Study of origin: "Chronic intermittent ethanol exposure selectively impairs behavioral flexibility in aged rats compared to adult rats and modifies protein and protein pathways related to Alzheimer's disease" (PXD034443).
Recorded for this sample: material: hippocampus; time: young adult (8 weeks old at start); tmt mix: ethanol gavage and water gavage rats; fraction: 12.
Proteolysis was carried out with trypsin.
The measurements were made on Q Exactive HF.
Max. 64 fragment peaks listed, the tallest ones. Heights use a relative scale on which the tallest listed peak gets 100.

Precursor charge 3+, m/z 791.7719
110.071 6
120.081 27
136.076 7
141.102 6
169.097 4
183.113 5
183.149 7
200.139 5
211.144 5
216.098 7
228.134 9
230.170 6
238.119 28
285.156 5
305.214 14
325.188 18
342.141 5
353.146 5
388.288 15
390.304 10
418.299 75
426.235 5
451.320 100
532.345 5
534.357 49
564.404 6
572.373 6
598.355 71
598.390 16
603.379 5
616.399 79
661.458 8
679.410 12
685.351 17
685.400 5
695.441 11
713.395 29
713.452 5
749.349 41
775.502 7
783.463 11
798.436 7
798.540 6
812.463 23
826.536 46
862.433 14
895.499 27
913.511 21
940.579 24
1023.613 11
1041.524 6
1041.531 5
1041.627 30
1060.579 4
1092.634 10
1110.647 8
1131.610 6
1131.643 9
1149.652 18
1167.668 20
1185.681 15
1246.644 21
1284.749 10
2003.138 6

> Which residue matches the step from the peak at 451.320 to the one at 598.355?
The separation is 147.035, consistent with methionine (M) with oxidation at residue mass 147.035.

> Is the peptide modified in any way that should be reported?
Yes. What should be reported: a TMTpro tag on the N-terminus, trioxidation on C14, oxidation on M15 and a TMTpro tag on K16.

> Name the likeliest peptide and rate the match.
- [TMTpro]-IPTPLNTSGVQVIC[Trioxidation]M[Oxidation]K[TMTpro]	90%

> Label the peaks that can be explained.
183.149 (internal-PL-CO), 200.139 (internal-LN-CO), 211.144 (internal-PL), 216.098 (internal-NT), 228.134 (internal-LN), 285.156 (internal-GVQ), 305.214 (tag ion), 325.188 (internal-PLN), 390.304 (a(1)), 418.299 (b(1)), 426.235 (internal-TPLN), 451.320 (y(1)), 534.357 (y(2)-CH4SO), 598.355 (y(2)), 598.390 (b(3)-H2O), 616.399 (b(3)), 685.351 (y(3)-CH4SO), 695.441 (b(4)-H2O), 713.452 (b(4)), 749.349 (y(3)), 798.436 (y(4)-CH4SO), 798.540 (a(5)), 826.536 (b(5)), 862.433 (y(4)), 940.579 (b(6)), 1023.613 (b(7)-H2O), 1041.627 (b(7)), 1110.647 (b(8)-H2O), 1167.668 (b(9)-H2O), 1185.681 (b(9)), 1284.749 (b(10))